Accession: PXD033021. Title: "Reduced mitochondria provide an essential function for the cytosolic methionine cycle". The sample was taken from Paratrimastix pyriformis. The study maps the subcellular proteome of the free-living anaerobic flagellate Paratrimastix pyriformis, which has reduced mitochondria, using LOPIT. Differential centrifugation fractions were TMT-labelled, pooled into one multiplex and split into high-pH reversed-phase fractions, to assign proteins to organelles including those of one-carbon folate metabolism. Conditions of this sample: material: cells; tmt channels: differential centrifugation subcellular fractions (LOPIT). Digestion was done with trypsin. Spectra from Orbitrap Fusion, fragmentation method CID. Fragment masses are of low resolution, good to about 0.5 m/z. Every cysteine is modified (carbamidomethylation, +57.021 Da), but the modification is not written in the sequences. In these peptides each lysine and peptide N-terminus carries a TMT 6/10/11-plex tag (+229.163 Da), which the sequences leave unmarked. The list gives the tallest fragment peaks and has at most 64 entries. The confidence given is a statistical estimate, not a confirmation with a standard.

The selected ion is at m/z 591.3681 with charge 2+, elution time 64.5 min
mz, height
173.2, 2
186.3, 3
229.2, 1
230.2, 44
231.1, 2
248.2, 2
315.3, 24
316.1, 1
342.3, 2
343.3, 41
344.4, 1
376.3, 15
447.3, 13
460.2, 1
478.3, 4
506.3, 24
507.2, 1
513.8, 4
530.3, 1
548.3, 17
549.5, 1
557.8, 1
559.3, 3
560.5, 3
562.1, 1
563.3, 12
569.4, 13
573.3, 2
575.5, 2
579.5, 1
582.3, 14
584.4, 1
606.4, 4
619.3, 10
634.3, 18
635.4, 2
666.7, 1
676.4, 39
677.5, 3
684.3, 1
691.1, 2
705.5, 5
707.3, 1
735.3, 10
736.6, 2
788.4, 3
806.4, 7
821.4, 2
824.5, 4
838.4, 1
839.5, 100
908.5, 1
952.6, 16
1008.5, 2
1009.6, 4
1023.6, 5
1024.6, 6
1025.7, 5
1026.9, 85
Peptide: IYGATAK
Est. probability: 99%
Monoisotopic mass: 1180.7222 Da
Error: -0.4 ppm
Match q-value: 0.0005
Source protein: CCT-beta (PAPYR_4665, A0ABQ8UPV6)
Protein positions: 245-251
Organism: Paratrimastix pyriformis
Measured neutral mass: 1180.722 Da
Annotation: 315.3 [a1], 343.3 [b1], 376.3 [y1], 447.3 [y2], 478.3 [a2], 506.3 [b2], 507.2 [b2 isotope], 548.3 [y3], 549.5 [y3 isotope], 563.3 [b3], 582.3 [precursor-H2O++], 606.4 [a4], 619.3 [y4], 634.3 [b4], 635.4 [b4 isotope], 676.4 [y5], 677.5 [y5 isotope], 735.3 [b5], 788.4 [b6-H2O], 806.4 [b6], 821.4 [y6-H2O], 839.5 [y6]